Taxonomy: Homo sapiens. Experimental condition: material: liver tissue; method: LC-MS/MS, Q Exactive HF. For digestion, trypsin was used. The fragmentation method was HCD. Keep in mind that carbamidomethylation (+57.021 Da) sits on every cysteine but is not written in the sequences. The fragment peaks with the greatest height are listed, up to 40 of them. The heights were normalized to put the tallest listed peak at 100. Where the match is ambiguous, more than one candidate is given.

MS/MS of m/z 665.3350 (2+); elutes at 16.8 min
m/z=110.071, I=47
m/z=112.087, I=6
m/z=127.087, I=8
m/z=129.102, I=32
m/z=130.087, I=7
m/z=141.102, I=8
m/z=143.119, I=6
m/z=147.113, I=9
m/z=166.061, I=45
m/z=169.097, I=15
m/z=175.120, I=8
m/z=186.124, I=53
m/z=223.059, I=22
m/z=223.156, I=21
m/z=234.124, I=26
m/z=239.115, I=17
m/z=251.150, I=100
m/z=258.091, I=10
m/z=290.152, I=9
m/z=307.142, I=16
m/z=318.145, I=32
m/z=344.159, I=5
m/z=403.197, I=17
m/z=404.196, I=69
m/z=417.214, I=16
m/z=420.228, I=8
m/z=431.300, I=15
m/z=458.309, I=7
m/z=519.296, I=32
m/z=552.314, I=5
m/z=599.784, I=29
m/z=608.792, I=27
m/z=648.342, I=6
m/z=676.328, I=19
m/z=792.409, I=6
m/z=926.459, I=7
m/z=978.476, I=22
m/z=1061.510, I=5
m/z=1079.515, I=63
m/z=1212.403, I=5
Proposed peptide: IHTGEKPYPCK
Confidence: confident, 99%
Lower-ranked matches: none
Modified residues: only the fixed ones; Calculated monoisotopic mass: 1328.6547 Da; Share of listed intensity explained: 57%; Source protein: DNA-binding protein REPIN1 (REPIN1, Q9BWE0); Protein's organism: Homo sapiens; Observed mass: 1328.655 Da; Residues whose order the peaks leave open: G4-E5, K6-Y8
Peak assignments:
- y1, 147.11
- y2, 307.14
- y3, 404.20
- y6, 792.41
- y8, 978.48
- y9, 1079.52
- y10^2, 608.79
- b2, 251.15
- b8, 926.46
- y1-18, 129.10
- y1-17, 130.09
- y9-18, 1061.51
- y10-18^2, 599.78
- b6-18, 648.34
- a2, 223.16
- internal HT, 239.12
- internal PC, 258.09
- imm H, 110.07